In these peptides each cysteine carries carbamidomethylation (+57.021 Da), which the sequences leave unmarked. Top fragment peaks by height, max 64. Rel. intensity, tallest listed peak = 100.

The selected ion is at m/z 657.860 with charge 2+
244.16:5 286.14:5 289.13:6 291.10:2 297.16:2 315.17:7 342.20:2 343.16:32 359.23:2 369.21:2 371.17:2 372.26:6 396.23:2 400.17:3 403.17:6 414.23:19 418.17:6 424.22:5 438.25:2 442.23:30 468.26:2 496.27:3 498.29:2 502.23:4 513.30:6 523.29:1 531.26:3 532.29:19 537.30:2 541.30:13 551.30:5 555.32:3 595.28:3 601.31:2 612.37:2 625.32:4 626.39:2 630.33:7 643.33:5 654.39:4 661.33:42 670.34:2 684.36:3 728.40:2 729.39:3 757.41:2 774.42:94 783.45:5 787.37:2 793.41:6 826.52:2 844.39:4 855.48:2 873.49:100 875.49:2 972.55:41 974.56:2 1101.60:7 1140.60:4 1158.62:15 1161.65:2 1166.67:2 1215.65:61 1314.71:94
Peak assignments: [(244.16, "y2"), (372.26, "y3"), (532.29, "y4"), (661.33, "y5"), (774.42, "y6"), (873.49, "y7"), (972.55, "y8"), (1101.60, "y9"), (551.30, "y9(2+)"), (1158.62, "y10"), (1215.65, "y11"), (343.16, "b4"), (442.23, "b5"), (541.30, "b6"), (654.39, "b7"), (643.33, "y5-18"), (855.48, "y7-18"), (1140.60, "y10-18"), (424.22, "b5-18"), (523.29, "b6-18"), (315.17, "a4"), (414.23, "a5"), (513.30, "a6"), (626.39, "a7"), (1314.71, "precursor"), (286.14, "GEV internal"), (289.13, "CK internal"), (342.20, "VIE internal"), (400.17, "ECK-18 internal"), (403.17, "IEC internal"), (418.17, "ECK internal"), (531.26, "IECK internal")]
Candidates, best first:
- VGGEVVIECKPK (99%)
Molecular formula: C57H99N15O18S
Theoretical neutral mass: 1313.7013 Da
Explained intensity: 89%
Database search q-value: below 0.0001
Source protein: Contactin-4 (Cntn4, Q69Z26)
Protein's organism: Mus musculus
Measured neutral mass: 1313.705 Da

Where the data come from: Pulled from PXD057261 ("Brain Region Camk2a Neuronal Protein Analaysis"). The sample comes from Mus musculus. Camk2a+ excitatory neurons in mice were labelled in vivo with a cell-type-specific BONCAT tool (mutant PheRS expressed under Camk2a-Cre), brain regions were dissected, and labelled nascent proteins were enriched and analysed by LC-MS. These runs compare cortex from a BONCAT transgenic mouse with a wild-type background control to identify labelled neuronal proteins. Experimental condition: extract: BONCAT-labelled protein enrichment (DBCO beads). Proteins were cut into peptides with trypsin. Acquisition was done on timsTOF Pro.